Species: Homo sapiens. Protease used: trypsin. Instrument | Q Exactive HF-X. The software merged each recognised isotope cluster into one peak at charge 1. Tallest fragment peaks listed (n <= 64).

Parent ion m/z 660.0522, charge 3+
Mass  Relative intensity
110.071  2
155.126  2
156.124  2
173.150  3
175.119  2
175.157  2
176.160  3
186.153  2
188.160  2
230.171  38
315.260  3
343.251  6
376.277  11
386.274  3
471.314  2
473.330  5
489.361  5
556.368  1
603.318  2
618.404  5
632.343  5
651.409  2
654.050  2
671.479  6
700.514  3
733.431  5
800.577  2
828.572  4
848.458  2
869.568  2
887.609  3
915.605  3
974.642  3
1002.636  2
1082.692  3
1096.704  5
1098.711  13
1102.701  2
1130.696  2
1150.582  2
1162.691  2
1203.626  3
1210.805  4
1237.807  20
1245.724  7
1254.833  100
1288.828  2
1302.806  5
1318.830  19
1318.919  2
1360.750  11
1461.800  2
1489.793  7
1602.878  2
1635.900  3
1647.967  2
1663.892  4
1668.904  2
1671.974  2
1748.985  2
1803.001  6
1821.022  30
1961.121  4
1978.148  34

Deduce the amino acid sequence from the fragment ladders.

With m/z 660.0522 and charge 3+, the precursor has a neutral mass of 1977.135 Da.

The y ions, taken from the C-terminus, build up from water plus a proton (19.018):
y1 376.277: +357.259 = K(+229.16)
y2 489.361: +113.084 = L/I
y3 618.404: +129.043 = E
y4 733.431: +115.027 = perhaps D
y5 848.458: +115.027 = D
y ion 1150.582: +302.124 = a stretch that the mass alone does not identify
y ion 1635.900: +485.318 = perhaps K(+229.16) + Q (order unknown)
Beyond the last y ion, up to the whole peptide (MH+): 342.24 = L/I with the terminal +229.16

b ladder from the N-terminus, baseline proton = 1.007:
b1 343.251: +342.244 = L/I with the terminal +229.16
b2 700.514: +357.263 = K(+229.16)
b3 828.572: +128.058 = Q
b4 915.605: +87.033 = S
b5 1002.636: +87.031 = S
b6 1130.696: +128.060 = Q
b7 1245.724: +115.028 = D
b8 1360.750: +115.026 = perhaps D
b9 1489.793: +129.043 = E
b10 1602.878: +113.085 = L/I
Between the last b ion and the whole peptide (MH+ - H2O): 357.25 = K(+229.16)

From these steps alone: [TMT6plex]-LK[TMT6plex]QSSQD(115.026 Da)ELK[TMT6plex]. L is written for L/I.

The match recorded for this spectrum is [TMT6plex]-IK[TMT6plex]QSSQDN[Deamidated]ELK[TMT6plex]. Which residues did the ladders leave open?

The gap of 115.026 is N[Deamidated], calculated 115.027.
Its calculated mass is 1977.135 Da, and the precursor gives 1977.135.

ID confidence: 0.99
Fragment assignments: 230.171 cleaved tag; 315.260 a1; 343.251 b1; 376.277 y1; 489.361 y2; 618.404 y3; 654.050 p-H2O+++; 700.514 b2; 733.431 y4; 800.577 a3; 828.572 b3; 848.458 y5; 887.609 a4; 915.605 b4; 974.642 a5; 1002.636 b5; 1102.701 a6; 1130.696 b6; 1150.582 y8; 1245.724 b7; 1360.750 b8; 1461.800 a9; 1489.793 b9; 1602.878 b10; 1635.900 y10; 1978.148 p